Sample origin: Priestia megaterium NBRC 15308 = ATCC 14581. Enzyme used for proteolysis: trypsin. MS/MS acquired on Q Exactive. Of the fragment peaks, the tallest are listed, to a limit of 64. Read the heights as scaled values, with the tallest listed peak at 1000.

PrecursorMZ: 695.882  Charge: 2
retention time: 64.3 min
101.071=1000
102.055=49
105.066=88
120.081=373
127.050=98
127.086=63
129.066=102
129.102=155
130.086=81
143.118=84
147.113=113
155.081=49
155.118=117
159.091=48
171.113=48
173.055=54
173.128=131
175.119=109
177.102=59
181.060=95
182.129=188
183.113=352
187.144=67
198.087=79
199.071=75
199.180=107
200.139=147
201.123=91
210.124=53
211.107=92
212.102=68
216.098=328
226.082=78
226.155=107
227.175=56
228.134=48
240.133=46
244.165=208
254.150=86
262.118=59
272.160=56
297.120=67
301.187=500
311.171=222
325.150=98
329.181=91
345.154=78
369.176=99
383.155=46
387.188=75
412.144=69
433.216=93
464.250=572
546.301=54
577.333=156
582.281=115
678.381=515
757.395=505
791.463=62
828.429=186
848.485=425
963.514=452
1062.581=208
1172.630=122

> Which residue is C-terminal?
Lysine, K.

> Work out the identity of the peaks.
147.11 y(1) +K, 244.17 y(2) +P, 301.19 y(3) +G, 464.25 y(4) +Y, 577.33 y(5) +I, 678.38 y(6) +T, 791.46 y(7) +I, 848.49 y(8) +G, 963.51 y(9) +D, 1062.58 y(10) +V, 201.12 b(2) +LS, 329.18 b(3) +Q, 129.10 y(1)-H2O, 130.09 y(1)-NH3, 226.16 y(2)-H2O, 1172.63 y(11)-H2O, 183.11 b(2)-H2O, 311.17 b(3)-H2O, 173.13 a(2), 127.09 int(GP-CO), 143.12 int(GI-CO), 155.08 int(GP), 171.11 int(GI), 173.06 int(DG), 198.09 int(SQ-H2O), 200.14 int(QV-CO), 216.10 int(SQ), 228.13 int(QV), 254.15 int(GIT-H2O), 272.16 int(GIT), 387.19 int(DGIT), 101.07 imm(Q)

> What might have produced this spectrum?
* LSQVDGITIYGPK	0.99

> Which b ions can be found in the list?
b2 and b3.

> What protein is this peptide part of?
Cysteine desulfurase (sufS, A0A0B6AF40), residues 314 to 326.

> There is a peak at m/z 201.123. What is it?
m/z: 201.123 | Ion: b(2) | Description: the first 2 residues (LS), charge 1+

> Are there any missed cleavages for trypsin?
None present.